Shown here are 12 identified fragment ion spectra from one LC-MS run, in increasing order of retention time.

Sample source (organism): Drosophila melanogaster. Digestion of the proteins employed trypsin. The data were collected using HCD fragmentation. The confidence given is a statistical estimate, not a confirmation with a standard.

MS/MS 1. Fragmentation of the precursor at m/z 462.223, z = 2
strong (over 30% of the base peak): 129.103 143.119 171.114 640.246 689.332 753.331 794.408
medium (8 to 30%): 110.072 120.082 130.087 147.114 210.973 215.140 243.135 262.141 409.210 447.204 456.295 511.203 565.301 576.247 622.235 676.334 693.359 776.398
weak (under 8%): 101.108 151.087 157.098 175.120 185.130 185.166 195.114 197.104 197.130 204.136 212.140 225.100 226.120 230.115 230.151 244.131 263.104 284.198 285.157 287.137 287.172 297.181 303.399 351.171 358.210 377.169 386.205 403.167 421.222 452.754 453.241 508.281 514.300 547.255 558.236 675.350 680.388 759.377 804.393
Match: AVLEC(cam)M(ox)GK (confident)
Fragment matches: y1 = 147.114, y2 = 204.136, y3 = 351.171, y4 = 511.203, y5 = 640.246, y6 = 753.331, y6^2+ = 377.169, b2 = 171.114, b3 = 284.198, y1-H2O = 129.103, y1-NH3 = 130.087, y3-CH4SO = 287.172, y4-CH4SO = 447.204, y5-CH4SO = 576.247, y5-H2O = 622.235, y6-CH4SO = 689.332, a2 = 143.119, int LE-CO = 215.140, int LE = 243.135, int LEC(cam) = 403.167, imm. K = 101.108
Further peaks fit a co-eluting peptide: KTQGVFDK (2+, m/z 461.76): b2 = 230.151, y2 = 262.141, b3 = 358.210, y3 = 409.210, y4 = 508.281, b5 = 514.300, y5 = 565.301, y6 = 693.359, b7 = 776.398, y7 = 794.408

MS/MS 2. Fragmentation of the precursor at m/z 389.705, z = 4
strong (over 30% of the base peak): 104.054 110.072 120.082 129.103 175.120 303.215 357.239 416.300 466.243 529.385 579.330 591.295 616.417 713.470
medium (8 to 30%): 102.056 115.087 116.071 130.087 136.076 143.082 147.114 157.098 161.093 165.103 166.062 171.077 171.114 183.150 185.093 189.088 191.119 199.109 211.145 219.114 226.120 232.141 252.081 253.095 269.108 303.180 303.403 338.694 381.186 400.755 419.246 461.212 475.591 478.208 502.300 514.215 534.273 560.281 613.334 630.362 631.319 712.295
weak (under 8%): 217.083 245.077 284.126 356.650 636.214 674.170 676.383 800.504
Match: MHDKDESPSLLKR (confident)
Fragment matches: y1 = 175.120, y2 = 303.215, y3 = 416.300, y4 = 529.385, y5 = 616.417, y6 = 713.470, y6^2+ = 357.239, y7 = 800.504, y7^2+ = 400.755, y12^3+ = 475.591, b2 = 269.108, b9^2+ = 514.215, imm. E = 102.056, imm. M = 104.054, imm. H = 110.072

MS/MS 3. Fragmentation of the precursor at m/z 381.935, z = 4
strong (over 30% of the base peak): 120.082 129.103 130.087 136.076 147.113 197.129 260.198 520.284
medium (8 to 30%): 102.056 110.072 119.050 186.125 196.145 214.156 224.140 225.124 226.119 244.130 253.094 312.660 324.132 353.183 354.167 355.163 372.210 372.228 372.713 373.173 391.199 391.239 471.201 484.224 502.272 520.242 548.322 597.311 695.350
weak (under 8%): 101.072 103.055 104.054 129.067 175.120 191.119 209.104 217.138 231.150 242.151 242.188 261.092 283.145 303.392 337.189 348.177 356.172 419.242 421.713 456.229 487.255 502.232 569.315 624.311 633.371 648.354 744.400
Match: KDEFYFAHDPQK (confident)
Fragment matches: y1 = 147.113, y3 = 372.228, y4 = 487.255, y5 = 624.311, y5^2+ = 312.660, y6 = 695.350, y6^2+ = 348.177, y7^2+ = 421.713, b2 = 244.130, b3 = 373.173, b4 = 520.242, y1-H2O = 129.103, y1-NH3 = 130.087, b2-H2O = 226.119, b3-H2O = 355.163, b4-H2O = 502.232, int AH = 209.104, int HD = 253.094, int AHD = 324.132, int FAH = 356.172, int FAHD = 471.201, imm. Q = 101.072, imm. E = 102.056, imm. H = 110.072, imm. F = 120.082, imm. Y = 136.076

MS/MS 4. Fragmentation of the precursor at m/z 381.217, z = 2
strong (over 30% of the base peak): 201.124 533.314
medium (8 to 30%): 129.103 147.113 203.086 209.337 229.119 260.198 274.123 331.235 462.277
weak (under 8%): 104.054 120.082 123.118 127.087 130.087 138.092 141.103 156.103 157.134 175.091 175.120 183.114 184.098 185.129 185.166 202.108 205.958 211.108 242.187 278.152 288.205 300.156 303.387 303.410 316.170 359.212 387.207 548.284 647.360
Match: DLAMALK (confident)
Fragment matches: y1 = 147.113, y2 = 260.198, y3 = 331.235, y4 = 462.277, y5 = 533.314, b2 = 229.119, b3 = 300.156, y1-H2O = 129.103, y1-NH3 = 130.087, y2-H2O = 242.187, b2-H2O = 211.108, a2 = 201.124, int LA-CO = 157.134, int AM-CO = 175.091, int LA = 185.129, int AM = 203.086, int AMA = 274.123, int LAM = 316.170, int LAMA = 387.207, imm. M = 104.054

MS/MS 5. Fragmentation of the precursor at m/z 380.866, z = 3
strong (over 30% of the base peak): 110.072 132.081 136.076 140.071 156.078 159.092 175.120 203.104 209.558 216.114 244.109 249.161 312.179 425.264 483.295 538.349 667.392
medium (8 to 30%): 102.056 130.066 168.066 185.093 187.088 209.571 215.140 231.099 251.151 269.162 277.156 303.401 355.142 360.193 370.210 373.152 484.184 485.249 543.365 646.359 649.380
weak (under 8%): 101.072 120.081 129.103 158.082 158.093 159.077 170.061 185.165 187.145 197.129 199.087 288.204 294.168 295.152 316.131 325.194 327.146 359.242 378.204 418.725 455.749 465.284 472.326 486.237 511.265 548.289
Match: TEGWEILHR (confident)
Fragment matches: y1 = 175.120, y2 = 312.179, y3 = 425.264, y4 = 538.349, y5 = 667.392, y7^2+ = 455.749, b2 = 231.099, y1-NH3 = 158.093, y2-H2O = 294.168, y2-NH3 = 295.152, y5-H2O = 649.380, y5-H2O^2+ = 325.194, y6-NH3^2+ = 418.725, y8-H2O^2+ = 511.265, a2 = 203.104, int EGW-H2O = 355.142, int EGW = 373.152, int GWEI = 486.237, imm. E = 102.056, imm. H = 110.072, imm. W = 159.092

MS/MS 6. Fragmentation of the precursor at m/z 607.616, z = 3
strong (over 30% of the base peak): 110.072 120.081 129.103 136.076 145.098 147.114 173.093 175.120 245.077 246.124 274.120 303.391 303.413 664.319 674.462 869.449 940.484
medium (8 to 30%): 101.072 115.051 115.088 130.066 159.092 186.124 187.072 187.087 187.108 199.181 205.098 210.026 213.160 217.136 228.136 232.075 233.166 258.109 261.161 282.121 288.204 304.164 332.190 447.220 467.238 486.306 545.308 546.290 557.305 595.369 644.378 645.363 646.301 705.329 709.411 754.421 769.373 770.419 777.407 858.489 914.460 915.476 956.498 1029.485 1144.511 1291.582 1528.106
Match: TADEIFDDHLNNFNR (confident)
Fragment matches: y1 = 175.120, y5 = 664.319, y6 = 777.407, y7 = 914.460, y8 = 1029.485, y9 = 1144.511, y10 = 1291.582, y10^2+ = 646.301, b2 = 173.093, a2 = 145.098, imm. H = 110.072, imm. F = 120.081

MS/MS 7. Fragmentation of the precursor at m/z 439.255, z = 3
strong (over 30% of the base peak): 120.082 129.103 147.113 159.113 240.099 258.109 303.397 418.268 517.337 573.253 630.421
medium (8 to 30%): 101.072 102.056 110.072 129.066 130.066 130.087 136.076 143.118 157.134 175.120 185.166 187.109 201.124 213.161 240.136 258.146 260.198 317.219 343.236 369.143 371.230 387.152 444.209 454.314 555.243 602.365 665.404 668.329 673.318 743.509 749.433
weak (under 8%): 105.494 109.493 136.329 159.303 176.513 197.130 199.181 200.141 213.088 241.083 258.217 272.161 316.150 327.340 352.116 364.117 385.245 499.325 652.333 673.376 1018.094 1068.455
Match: SVEQEILVTGIK (confident)
Fragment matches: y1 = 147.113, y2 = 260.198, y3 = 317.219, y3^2+ = 159.113, y4 = 418.268, y5 = 517.337, y6 = 630.421, y7 = 743.509, b2 = 187.109, b3 = 316.150, b4 = 444.209, b5 = 573.253, y1-H2O = 129.103, y1-NH3 = 130.087, y4-NH3^2+ = 201.124, y5-H2O = 499.325, b5-H2O = 555.243, b6-H2O = 668.329, int LV-CO = 185.166, int LV = 213.161, int EQ-H2O = 240.099, int VTG-H2O = 240.136, int EQ = 258.109, int VTG = 258.146, int TGI = 272.161, int EQE-H2O = 369.143, int LVTG = 371.230, int EQE = 387.152, imm. Q = 101.072, imm. E = 102.056

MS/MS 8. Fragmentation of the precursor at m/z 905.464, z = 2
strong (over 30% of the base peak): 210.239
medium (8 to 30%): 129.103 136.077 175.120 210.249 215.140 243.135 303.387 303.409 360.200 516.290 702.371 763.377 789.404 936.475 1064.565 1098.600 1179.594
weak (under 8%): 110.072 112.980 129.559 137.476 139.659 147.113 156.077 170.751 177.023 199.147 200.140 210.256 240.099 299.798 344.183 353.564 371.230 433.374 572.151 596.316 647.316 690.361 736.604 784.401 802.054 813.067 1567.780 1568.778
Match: LETSSIDKFSWGVANR (confident)
Fragment matches: y1 = 175.120, y3 = 360.200, y5 = 516.290, y6 = 702.371, y7 = 789.404, y8 = 936.475, y9 = 1064.565, y10 = 1179.594, y12^2+ = 690.361, y14 = 1567.780, y14^2+ = 784.401, b2 = 243.135, b3 = 344.183, a2 = 215.140, y14 13C = 1568.778

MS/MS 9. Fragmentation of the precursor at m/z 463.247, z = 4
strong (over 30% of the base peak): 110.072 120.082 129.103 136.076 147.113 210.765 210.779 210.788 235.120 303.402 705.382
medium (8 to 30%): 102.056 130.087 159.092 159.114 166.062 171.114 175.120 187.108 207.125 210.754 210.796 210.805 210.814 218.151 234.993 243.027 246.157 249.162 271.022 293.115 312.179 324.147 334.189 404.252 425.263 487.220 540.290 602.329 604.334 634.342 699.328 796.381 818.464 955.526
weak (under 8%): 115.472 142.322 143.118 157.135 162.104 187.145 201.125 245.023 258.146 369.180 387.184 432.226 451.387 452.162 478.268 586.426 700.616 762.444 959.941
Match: VPHWVFEHLTAESVAK (confident)
Fragment matches: y1 = 147.113, y2 = 218.151, y3^2+ = 159.114, y4 = 404.252, y6 = 604.334, y7 = 705.382, y8 = 818.464, y9 = 955.526, y9^2+ = 478.268, b3 = 334.189, y1-H2O = 129.103, y1-NH3 = 130.087, y2-NH3 = 201.125, y5-H2O^2+ = 258.146, int PHWVFE = 796.381, imm. E = 102.056, imm. H = 110.072, imm. F = 120.082, imm. W = 159.092

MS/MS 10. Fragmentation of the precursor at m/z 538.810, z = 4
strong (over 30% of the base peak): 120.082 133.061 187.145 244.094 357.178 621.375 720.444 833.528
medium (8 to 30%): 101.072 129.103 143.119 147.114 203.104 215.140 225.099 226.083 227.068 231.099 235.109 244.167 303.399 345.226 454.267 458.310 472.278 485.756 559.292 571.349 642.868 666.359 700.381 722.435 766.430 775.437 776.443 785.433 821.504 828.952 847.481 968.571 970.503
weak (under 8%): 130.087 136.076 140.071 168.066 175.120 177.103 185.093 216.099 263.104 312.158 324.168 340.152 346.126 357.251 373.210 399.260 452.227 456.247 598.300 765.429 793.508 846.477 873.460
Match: TLINRPALGVFPGKEWPEK (fairly confident)
Fragment matches: y1 = 147.114, y3 = 373.210, y4 = 559.292, y8 = 970.503, y8^2+ = 485.756, b2 = 215.140, y1-H2O = 129.103, y1-NH3 = 130.087, a2 = 187.145, int PGKEW = 598.300, imm. F = 120.082
Further peaks fit a co-eluting peptide: TLSHVQVAGFVDLPK (3+, m/z 537.64): y2 = 244.167, y3 = 357.251, y4 = 472.278, y5 = 571.349, b6 = 666.359, b7 = 765.429, y7 = 775.437, y8 = 846.477

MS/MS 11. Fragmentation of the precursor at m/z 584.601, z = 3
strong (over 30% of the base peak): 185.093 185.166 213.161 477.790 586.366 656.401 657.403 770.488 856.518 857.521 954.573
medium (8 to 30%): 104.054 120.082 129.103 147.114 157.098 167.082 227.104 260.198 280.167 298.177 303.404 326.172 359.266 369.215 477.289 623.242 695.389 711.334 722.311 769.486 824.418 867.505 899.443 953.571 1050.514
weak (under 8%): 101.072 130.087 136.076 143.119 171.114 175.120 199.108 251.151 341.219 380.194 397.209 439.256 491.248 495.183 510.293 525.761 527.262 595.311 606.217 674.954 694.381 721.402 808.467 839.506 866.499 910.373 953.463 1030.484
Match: LHEFPAFGMVQC(cam)C(cam)R (fairly confident)
Fragment matches: y1 = 175.120, y3 = 495.183, y4 = 623.242, y5 = 722.311, y7 = 910.373, b2 = 251.151, b3 = 380.194, b4 = 527.262, b8 = 899.443, b9 = 1030.484, y4-NH3 = 606.217, b7-H2O = 824.418, imm. Q = 101.072, imm. M = 104.054, imm. F = 120.082
Further peaks fit a co-eluting peptide: VLPSIAPEVLK (2+, m/z 583.37): y1 = 147.114, b2 = 213.161, y2 = 260.198, y3 = 359.266, y6 = 656.401, y7 = 769.486, y8 = 856.518, y9 = 953.571

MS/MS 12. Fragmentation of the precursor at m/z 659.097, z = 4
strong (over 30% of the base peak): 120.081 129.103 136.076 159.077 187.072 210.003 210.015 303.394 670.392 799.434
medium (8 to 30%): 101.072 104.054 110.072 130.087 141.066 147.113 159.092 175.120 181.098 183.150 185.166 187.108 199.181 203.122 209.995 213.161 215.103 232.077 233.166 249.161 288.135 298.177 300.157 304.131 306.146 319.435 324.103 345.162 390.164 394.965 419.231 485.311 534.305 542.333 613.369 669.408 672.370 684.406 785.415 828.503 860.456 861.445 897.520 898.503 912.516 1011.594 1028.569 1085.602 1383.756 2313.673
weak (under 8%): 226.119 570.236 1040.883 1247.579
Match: DALYC(cam)ALTDKVDKEVLDAAGPQLK (fairly confident)
Fragment matches: y1 = 147.113, y4 = 485.311, y5 = 542.333, y6 = 613.369, y7 = 684.406, y8 = 799.434, y9 = 912.516, y10 = 1011.594, y13 = 1383.756, b2 = 187.072, b3 = 300.157, y1-H2O = 129.103, y1-NH3 = 130.087, a2 = 159.077, int AGP = 226.119, int C(cam)AL = 345.162, imm. Q = 101.072, imm. Y = 136.076